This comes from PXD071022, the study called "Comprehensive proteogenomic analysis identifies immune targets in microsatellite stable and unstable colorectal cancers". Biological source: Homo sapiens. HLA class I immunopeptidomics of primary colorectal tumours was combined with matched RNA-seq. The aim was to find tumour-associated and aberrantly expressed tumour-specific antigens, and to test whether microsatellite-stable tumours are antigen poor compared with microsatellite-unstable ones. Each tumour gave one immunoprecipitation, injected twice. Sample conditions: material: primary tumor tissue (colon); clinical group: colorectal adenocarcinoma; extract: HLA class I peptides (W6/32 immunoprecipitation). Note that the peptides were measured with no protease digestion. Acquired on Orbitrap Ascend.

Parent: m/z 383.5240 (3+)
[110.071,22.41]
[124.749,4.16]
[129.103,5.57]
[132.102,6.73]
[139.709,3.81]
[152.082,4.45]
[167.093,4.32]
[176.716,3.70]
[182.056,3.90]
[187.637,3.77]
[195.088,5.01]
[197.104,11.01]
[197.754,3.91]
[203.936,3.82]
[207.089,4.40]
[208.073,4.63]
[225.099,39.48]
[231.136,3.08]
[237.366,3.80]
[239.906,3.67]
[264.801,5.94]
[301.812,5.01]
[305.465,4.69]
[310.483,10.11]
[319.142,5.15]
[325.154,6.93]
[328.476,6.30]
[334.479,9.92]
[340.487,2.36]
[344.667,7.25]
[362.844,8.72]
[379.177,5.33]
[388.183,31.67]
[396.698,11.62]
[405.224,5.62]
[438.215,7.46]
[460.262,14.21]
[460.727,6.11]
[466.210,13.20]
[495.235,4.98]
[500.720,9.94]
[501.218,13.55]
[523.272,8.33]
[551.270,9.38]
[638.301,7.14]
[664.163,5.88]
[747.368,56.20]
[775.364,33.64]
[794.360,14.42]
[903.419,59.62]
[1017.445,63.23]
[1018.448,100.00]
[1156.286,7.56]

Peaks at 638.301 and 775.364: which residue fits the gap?
The separation is 137.063, consistent with histidine (H) at residue mass 137.059.

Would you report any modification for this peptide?
Nope.

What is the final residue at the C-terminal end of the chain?
It is leucine or isoleucine (L/I).

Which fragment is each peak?
110.071 [H immonium] | 132.102 [y1] | 197.104 [a2] | 207.089 [b2-H2O] | 225.099 [b2] | 379.177 [b6-H2O++] | 388.183 [b6++] | 500.720 [b8-NH3++] | 551.270 [int HQRE] | 638.301 [b5] | 747.368 [a6] | 775.364 [b6] | 903.419 [b7]

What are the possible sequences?
1. SHQREHQNI, 0.99

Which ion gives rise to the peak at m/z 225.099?
The ion b2 gives the peak at m/z 225.099; it corresponds to the first 2 residues (SH), charge 1+.

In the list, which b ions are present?
b2, b5, b6 and b7.